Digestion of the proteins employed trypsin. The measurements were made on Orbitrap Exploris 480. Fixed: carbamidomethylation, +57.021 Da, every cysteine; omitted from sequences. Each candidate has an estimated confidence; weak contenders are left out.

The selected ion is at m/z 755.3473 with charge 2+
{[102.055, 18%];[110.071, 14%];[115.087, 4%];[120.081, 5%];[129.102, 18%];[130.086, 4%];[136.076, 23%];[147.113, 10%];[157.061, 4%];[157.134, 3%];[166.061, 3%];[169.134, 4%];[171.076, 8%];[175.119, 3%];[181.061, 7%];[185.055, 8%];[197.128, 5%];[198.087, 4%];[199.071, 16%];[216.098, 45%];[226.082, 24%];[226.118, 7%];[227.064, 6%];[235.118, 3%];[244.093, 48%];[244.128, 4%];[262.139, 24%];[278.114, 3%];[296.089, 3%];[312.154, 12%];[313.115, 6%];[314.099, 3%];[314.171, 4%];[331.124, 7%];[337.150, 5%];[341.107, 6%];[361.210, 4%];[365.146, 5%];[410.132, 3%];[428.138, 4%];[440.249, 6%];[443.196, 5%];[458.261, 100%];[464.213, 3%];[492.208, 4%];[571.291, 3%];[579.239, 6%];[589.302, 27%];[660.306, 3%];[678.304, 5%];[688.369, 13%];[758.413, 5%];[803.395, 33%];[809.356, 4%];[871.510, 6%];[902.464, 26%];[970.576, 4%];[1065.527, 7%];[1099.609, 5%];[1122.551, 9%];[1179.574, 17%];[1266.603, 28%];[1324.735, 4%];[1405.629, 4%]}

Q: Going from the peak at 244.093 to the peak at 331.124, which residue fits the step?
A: The two peaks differ by 87.031; this matches serine (S), residue mass 87.032.

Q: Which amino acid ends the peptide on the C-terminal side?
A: K = lysine.

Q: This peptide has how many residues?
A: 14 amino acid residues.

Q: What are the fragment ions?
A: E immonium at 102.055 | y1-H2O at 129.102 | y1-NH3 at 130.086 | Y immonium at 136.076 | y1 at 147.113 | PV-CO internal at 169.134 | PV internal at 197.128 | a2 at 216.098 | b2-H2O at 226.082 | b2-NH3 at 227.064 | b2 at 244.093 | y2-H2O at 244.128 | y2 at 262.139 | GGY internal at 278.114 | PVD internal at 312.154 | b3-H2O at 313.115 | b3-NH3 at 314.099 | VDV internal at 314.171 | b3 at 331.124 | y3 at 361.210 | SGGY internal at 365.146 | b5-NH3 at 428.138 | y4-H2O at 440.249 | DVMP internal at 443.196 | y4 at 458.261 | y5-H2O at 571.291 | y5 at 589.302 | y6 at 688.369 | y7 at 803.395 | y8 at 902.464 | y9 at 1065.527 | y10 at 1122.551 | y11 at 1179.574 | y12 at 1266.603

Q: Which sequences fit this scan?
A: NESGGYVDVMPVDK
Match confidence: 99%

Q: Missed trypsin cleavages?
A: None were missed.